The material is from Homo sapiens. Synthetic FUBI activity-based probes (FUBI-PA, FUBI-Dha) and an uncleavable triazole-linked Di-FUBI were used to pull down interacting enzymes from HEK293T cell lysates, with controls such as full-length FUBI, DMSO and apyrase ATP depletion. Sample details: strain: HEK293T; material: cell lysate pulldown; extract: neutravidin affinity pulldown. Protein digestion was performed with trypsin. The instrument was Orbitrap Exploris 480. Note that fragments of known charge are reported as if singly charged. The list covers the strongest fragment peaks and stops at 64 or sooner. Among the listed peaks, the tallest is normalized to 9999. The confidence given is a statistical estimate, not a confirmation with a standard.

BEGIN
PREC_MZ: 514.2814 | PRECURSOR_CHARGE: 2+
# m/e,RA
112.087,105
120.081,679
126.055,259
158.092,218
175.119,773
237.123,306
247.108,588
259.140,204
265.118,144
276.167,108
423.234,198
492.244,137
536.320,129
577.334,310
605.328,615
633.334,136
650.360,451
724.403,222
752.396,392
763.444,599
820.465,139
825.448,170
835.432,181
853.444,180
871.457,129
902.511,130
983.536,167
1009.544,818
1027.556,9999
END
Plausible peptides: {"EKIAYFTR": "moderate"}
Fragment matches: 1027.56 [precursor+]; 175.12 [y1+]; 120.08 [imm. F]; 605.33 [b5+]; 752.40 [b6+]; 577.33 [a5+]; 724.40 [a6+]; 158.09 [y1-NH3+]; 259.14 [y2-NH3+]; 423.23 [y3+]; 835.43 [b7-H2O+]; 853.44 [b7+]; 825.45 [a7+]; 276.17 [y2+]; 112.09 [imm. R-NH3]